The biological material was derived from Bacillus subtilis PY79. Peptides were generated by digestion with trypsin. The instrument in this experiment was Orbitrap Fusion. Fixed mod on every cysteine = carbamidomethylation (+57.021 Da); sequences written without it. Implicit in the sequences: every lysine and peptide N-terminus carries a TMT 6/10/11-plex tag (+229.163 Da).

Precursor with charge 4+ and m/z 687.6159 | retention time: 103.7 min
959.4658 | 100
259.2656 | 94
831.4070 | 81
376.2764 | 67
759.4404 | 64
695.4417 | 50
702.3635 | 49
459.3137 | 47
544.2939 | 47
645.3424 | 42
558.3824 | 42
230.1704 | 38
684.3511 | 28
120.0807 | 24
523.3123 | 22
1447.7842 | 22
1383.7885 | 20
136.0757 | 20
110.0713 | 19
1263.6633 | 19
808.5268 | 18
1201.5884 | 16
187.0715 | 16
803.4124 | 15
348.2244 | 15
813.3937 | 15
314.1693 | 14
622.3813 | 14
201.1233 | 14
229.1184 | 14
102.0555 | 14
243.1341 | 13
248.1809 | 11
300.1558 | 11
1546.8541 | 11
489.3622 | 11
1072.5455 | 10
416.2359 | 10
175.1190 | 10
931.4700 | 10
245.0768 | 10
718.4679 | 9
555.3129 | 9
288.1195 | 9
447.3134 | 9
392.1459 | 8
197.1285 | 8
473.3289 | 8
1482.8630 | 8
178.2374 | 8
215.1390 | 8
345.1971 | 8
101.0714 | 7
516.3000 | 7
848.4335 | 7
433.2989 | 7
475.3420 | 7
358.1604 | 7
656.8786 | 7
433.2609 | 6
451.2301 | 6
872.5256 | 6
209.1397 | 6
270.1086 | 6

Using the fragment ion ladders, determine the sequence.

The precursor, m/z 687.6159 with charge state 4+, has neutral mass 2746.434 Da.

y series | from C-terminus | start H2O + H+ (19.018):
y1 376.2764: +357.2586 = K(+229.16)
y2 523.3123: +147.0359 = M(+15.99)
y3 622.3813: +99.0690 = V
y4 759.4404: +137.0591 = H
y5 872.5256: +113.0852 = L/I
y? 1263.6633: +391.1377 = an unread stretch
y? 1447.7842: +184.1209 = maybe A + L/I; order not shown
y? 1546.8541: +99.0699 = V
MH+ exceeds the last y ion by 1200.59, corresponding to an unread stretch

Stepping through the b ions from the N-terminus, beginning from a proton (1.007):
b1 345.1971: +344.1898 = D with the terminal +229.16
b2 416.2359: +71.0388 = A
b3 544.2939: +128.0580 = Q
b4 645.3424: +101.0485 = T
b5 702.3635: +57.0211 = G
b6 831.4070: +129.0435 = E
b7 959.4658: +128.0588 = Q
b8 1072.5455: +113.0797 = L/I
b9 1201.5884: +129.0429 = E

Putting the steps together: DAQTGEQLEV<184.1209><391.1377>LHVM(ox)K. This is not a full sequence. Read L as L or I.

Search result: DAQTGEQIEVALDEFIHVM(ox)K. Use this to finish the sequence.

184.1209 Da is AL, whose residues add up to 184.121.
391.1377 Da is DEF, whose residues add up to 391.138.
The peptide's calculated mass is 2746.425 Da.

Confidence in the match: 99%
Fragment assignments: 376.28: y1, 523.31: y2, 622.38: y3, 759.44: y4, 872.53: y5, 1263.66: y8, 1447.78: y10, 1546.85: y11, 345.20: b1, 416.24: b2, 544.29: b3, 645.34: b4, 702.36: b5, 831.41: b6, 959.47: b7, 1072.55: b8, 1201.59: b9, 459.31: y2-64, 558.38: y3-64, 695.44: y4-64, 808.53: y5-64, 1383.79: y10-64, 1482.86: y11-64, 684.35: b5-18, 813.39: b6-18, 516.30: a3, 803.41: a6, 931.47: a7, 187.07: int GE, 201.12: int EV-28, 215.14: int IE-28, 229.12: int EV, 243.13: int IE, 245.08: int DE, 270.11: int TGE-18, 288.12: int TGE, 300.16: int EVA, 358.16: int LDE, 392.15: int DEF, 101.07: Q immonium, 102.06: E immonium, 110.07: H immonium, 120.08: F immonium, 230.17: cleaved tag